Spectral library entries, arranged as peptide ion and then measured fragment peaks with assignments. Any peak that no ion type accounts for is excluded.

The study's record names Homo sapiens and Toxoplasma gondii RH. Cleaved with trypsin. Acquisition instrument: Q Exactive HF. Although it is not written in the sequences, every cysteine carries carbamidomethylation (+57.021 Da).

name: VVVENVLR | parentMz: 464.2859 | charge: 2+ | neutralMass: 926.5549
Mass  rel. int.  annotation
158.093  1  y1-NH3
171.150  7  a2
175.119  7  y1
199.144  3  b2
271.177  2  y2-NH3
288.204  2  y2
343.161  3  internal-VEN
501.315  13  y4
612.349  4  y5-H2O
630.359  28  y5
729.427  100  y6
828.493  17  y7
//
ID confidence: 0.99